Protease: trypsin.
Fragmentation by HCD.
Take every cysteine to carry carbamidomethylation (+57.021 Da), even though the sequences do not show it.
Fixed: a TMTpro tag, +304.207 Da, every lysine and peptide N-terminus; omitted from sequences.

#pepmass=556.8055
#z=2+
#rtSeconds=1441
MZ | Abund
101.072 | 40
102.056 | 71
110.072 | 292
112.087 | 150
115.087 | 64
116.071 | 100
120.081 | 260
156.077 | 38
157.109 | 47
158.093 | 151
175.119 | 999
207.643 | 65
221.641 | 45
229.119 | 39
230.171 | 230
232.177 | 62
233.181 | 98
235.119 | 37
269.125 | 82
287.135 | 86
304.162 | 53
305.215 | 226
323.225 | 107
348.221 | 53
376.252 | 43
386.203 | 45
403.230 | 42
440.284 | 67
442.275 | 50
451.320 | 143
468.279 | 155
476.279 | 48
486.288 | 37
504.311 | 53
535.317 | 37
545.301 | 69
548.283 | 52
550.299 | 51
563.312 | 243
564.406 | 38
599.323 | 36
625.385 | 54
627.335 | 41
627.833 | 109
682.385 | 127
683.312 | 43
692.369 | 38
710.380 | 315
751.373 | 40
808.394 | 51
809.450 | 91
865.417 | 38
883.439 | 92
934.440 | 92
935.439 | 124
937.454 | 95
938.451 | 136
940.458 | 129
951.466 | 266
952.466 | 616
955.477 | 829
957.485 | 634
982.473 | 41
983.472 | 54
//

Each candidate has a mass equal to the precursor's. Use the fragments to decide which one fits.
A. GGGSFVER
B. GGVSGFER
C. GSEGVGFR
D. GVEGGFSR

Final answer: A, GGGSFVER. Number of matched b and y ions: 9 for A, 4 for B, 2 for C and 2 for D.

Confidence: confident, 99%
Peaks accounted for:
y1	175.119
b5	710.380
immonium F	120.081
b4	563.312
cleaved tag	305.215
y1-NH3	158.093
immonium R-NH3	112.087
a5	682.385
b6	809.450
y2-NH3	287.135
immonium E	102.056
b4-H2O	545.301
y2	304.162
y4	550.299
b3	476.279
y1-H2O	157.109
y3-NH3	386.203
y3	403.230
y7	751.373
b5-H2O	692.369
a4	535.317